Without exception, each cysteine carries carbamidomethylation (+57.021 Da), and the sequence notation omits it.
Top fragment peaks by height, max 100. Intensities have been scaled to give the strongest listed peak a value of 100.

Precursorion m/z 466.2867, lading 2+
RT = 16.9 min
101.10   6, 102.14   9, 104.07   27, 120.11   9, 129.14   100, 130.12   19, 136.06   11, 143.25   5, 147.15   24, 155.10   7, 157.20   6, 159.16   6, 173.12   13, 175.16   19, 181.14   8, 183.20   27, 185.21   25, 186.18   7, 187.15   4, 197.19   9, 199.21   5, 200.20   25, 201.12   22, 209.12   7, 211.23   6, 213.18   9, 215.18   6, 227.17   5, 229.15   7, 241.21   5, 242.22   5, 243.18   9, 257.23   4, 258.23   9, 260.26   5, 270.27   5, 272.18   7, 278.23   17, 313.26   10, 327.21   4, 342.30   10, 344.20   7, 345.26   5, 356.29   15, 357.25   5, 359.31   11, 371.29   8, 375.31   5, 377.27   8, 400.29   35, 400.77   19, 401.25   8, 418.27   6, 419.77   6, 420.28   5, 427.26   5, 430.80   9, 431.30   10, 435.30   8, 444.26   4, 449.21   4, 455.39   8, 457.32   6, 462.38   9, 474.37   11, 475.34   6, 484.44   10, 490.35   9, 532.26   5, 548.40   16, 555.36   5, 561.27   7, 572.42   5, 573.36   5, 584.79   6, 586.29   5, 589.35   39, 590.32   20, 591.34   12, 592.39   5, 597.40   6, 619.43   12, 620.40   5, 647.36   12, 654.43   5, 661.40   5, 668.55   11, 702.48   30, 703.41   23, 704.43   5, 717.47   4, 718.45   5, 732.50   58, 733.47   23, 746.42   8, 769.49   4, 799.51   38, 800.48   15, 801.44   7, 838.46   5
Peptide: AKLELVMK (prob. 99%)
Calculated monoisotopic mass: 930.5572 Da | Mass error: +1.7 ppm | Intensity explained: 32% | Backbone bonds with an ion: 7 of 7 | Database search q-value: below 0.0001 | From protein: DNA-directed RNA polymerase subunit beta (Nmar_0347, A9A459) | Position in protein: 198-205
Explained peaks: 104.07 is immonium M | 129.14 is y1-H2O | 147.15 is y1 | 183.20 is b2-NH3 | 200.20 is b2 | 260.26 is y2-H2O | 278.23 is y2 | 313.26 is b3 | 359.31 is y3-H2O | 377.27 is y3 | 430.80 is y7 2+ | 490.35 is y4 | 555.36 is b5 | 619.43 is y5 | 620.40 is y5 M+1 | 654.43 is b6 | 732.50 is y6 | 733.47 is y6 M+1

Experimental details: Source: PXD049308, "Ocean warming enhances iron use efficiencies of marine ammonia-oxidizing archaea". The sample analysed here came from Nitrosopumilus maritimus SCM1. Conditions of this sample: strain: SCM1; material: whole cells; medium: trace metal clean medium with 1 mM ammonia. Digest: trypsin. Data acquired on Orbitrap Fusion. Fragment tolerance: 0.5 m/z.